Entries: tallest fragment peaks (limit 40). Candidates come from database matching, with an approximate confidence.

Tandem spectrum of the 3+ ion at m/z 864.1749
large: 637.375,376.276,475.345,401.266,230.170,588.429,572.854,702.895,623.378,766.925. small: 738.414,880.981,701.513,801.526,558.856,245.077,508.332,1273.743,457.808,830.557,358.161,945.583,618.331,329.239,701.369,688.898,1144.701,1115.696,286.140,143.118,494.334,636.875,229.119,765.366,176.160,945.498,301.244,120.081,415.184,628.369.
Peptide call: (tmt)-VK(tmt)N(deam)LTEEMAGLDEIIVK(tmt)
Assignment confidence: 99%
Mass error: +4.7 ppm
Intensity explained: 88%
Assigned peaks: b(7)^2 = 637.375, y(1) = 376.276, y(2) = 475.345, b(3)^2 = 401.266, tag ion = 230.170, y(3) = 588.429, b(6)^2 = 572.854, b(8)^2 = 702.895, b(10)^2 = 766.925, b(9)^2 = 738.414, b(12)^2 = 880.981, y(4) = 701.513, b(3) = 801.526, int DE = 245.077, b(5)^2 = 508.332, b(7) = 1273.743, b(4)^2 = 457.808, y(5) = 830.557, int LDE = 358.161, y(6) = 945.583, b(1) = 329.239, b(6) = 1144.701, y(8) = 1115.696, int GLD = 286.140, int N(deam)L = 229.119, b(13)^2 = 945.498, a(1) = 301.244, int GLDE = 415.184, b(7)-H2O^2 = 628.369

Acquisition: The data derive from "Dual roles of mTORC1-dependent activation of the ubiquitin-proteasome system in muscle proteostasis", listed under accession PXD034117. The sample was taken from Mus musculus. Recorded for this sample: material: skeletal muscle. Digestion enzyme: trypsin. Mass spectrometer used: Q Exactive HF.